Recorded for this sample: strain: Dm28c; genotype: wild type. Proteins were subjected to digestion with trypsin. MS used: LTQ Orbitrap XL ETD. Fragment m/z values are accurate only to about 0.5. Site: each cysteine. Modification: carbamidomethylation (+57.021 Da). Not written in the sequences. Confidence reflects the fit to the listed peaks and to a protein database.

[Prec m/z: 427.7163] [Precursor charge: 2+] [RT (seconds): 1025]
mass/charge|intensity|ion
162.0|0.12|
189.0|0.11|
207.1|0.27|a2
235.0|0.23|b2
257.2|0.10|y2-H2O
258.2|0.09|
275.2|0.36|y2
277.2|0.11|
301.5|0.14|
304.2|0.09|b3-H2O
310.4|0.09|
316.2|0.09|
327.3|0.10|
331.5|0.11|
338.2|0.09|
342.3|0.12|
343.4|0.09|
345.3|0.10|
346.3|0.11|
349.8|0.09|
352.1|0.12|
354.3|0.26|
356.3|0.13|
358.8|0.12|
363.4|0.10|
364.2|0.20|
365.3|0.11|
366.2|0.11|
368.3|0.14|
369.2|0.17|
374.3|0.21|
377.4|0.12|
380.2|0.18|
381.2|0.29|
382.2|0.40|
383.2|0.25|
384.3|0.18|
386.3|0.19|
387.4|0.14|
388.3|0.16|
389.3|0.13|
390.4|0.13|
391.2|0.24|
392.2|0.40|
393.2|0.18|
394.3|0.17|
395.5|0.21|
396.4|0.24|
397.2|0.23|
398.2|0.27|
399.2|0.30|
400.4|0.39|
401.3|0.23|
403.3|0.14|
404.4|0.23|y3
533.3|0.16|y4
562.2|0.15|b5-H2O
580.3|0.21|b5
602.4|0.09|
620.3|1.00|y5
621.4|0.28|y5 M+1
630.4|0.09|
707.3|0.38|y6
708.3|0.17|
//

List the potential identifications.
FSSEEKK
Assignment confidence: 99%

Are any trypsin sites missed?
The sequence shows 1: after K6.

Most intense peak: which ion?
m/z 620.3 is due to y5, that is, the last 5 residues (SEEKK), charge 1+.

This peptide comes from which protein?
Putative amidinotransferase (C3747_29g159, A0A2V2X9R4), residues 245 to 251; it is shared, with other genes numbering 2.